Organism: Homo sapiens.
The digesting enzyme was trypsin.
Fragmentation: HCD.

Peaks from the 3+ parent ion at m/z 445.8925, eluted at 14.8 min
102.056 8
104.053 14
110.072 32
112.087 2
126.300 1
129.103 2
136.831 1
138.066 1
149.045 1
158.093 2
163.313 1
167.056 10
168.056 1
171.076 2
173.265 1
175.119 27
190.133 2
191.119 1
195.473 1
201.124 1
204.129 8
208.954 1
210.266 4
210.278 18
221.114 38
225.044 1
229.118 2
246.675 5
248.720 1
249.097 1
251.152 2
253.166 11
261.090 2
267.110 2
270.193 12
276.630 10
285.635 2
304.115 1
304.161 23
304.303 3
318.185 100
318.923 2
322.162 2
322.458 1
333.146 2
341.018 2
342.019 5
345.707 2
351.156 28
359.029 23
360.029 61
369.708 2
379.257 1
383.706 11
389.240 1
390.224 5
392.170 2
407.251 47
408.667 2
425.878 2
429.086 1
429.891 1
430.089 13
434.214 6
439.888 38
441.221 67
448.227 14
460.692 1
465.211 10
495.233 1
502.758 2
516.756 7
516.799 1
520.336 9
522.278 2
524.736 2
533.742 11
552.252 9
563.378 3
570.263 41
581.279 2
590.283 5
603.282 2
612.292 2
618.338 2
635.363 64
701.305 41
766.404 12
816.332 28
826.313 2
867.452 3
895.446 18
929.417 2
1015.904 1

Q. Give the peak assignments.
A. 318.185 = b5++, 441.221 = y3, 635.363 = b5, 407.251 = b3, 570.263 = y4, 701.305 = y5, 439.888 = parent-H2O+++, 221.114 = y3++, 110.072 = H immonium, 816.332 = y6, 351.156 = y5++, 175.119 = y1, 304.161 = y2, 895.446 = b7, 448.227 = b7++, 104.053 = M immonium, 766.404 = b6, 270.193 = b2, 533.742 = y8++, 253.166 = b2-NH3, 383.706 = b6++, 276.630 = y4-H2O++, 465.211 = y7++, 552.252 = y4-H2O, 520.336 = b4, 102.056 = E immonium, 204.129 = b3++, 516.756 = b8++, 390.224 = b3-NH3, 867.452 = a7, 285.635 = y4++, 929.417 = y7, 408.667 = y6++, 112.087 = R-NH3 immonium, 581.279 = b9++, 522.278 = int RHLD, 158.093 = y1-NH3, 603.282 = y9-NH3++, 524.736 = y8-H2O++, 267.110 = int EH, 229.118 = int LD, 251.152 = int HL, 261.090 = int ME, 618.338 = b5-NH3, 249.097 = int EH-H2O, 379.257 = a3, 201.124 = int LD-CO, 389.240 = b3-H2O

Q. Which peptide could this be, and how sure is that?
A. LRHLDMEHER
Chance of being right: 99%
Other possibilities: -

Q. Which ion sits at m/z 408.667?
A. Identity of m/z 408.667: y6++ - the last 6 residues (DMEHER), charge 2+.

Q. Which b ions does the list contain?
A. b2, b3, b4, b5, b6, b7, b8 and b9.